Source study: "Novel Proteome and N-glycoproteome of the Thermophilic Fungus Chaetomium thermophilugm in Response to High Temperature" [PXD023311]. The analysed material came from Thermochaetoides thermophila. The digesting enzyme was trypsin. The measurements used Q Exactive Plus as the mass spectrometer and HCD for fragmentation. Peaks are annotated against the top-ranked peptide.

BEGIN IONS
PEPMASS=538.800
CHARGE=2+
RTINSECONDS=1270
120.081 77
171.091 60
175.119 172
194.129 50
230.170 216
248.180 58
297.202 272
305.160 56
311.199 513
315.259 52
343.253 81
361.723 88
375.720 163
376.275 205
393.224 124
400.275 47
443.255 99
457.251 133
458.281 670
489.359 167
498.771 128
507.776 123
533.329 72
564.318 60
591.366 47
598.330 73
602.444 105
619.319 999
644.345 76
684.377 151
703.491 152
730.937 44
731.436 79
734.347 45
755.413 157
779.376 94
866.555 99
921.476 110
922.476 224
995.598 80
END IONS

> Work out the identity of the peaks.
{"175.12": "y1", "393.22": "y3", "619.32": "y5", "734.35": "y6", "343.25": "b1", "458.28": "b2", "684.38": "b4", "755.41": "b5", "305.16": "y2-NH3", "315.26": "a1", "120.08": "F immonium", "230.17": "cleaved tag"}

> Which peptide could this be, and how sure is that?
* (+229.16)-IDPEAFR, 99%

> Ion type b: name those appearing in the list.
b1, b2, b4 and b5.

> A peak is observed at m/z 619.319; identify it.
Identity of m/z 619.319: y5 - the last 5 residues (PEAFR), charge 1+.

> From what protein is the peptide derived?
NmrA-like domain-containing protein (CTHT_0019960, G0S375, Chaetomium thermophilum), residues 259 to 265.